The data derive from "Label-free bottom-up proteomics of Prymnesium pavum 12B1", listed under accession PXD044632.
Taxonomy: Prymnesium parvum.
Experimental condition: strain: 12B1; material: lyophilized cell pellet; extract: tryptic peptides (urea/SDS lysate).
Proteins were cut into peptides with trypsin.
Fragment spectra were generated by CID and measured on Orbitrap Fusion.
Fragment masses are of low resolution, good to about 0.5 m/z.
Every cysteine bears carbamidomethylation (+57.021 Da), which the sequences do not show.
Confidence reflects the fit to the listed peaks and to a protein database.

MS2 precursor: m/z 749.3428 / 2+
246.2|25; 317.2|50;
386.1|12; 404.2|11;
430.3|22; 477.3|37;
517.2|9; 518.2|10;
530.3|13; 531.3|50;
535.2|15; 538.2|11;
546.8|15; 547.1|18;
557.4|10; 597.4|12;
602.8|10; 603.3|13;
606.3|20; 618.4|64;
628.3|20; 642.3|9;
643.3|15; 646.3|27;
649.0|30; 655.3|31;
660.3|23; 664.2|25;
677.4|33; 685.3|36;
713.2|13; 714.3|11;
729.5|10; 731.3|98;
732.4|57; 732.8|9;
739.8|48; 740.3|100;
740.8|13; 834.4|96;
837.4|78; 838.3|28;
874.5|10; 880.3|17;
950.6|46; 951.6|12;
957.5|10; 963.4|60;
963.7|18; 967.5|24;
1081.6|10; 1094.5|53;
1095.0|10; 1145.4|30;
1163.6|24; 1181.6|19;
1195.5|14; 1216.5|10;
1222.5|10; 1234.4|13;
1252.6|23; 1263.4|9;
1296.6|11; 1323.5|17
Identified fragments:
246.2  y2 +AR
317.2  y3 +A
430.3  y4 +L
531.3  y5 +T
618.4  y6 +S
834.4  y8 +SE
963.4  y9 +E
1094.5  y10 +M
1222.5  y11 +Q
655.3  y12++ +S
404.2  b4
535.2  b5 +M
664.2  b6 +E
880.3  b8 +SE
967.5  b9 +S
1181.6  b11 +TL
1252.6  b12 +A
1323.5  b13 +A
386.1  b4-H2O
517.2  b5-H2O
518.2  b5-NH3
646.3  b6-H2O
1163.6  b11-H2O
740.3  precursor-H2O++
Candidate sequences:
1) STSQMESESTLAAR (99%)
Modifications: none
Chemical formula: C58H100N18O26S
Matched intensity: 47%
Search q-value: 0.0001
Protein match: HECT-type E3 ubiquitin transferase (AB1Y20_001964, A0AB34J6L7)
Location: 624-637
Taxon: Prymnesium parvum
Precursor neutral mass: 1496.671 Da
Order taken from the database: S1-T2, S7-E8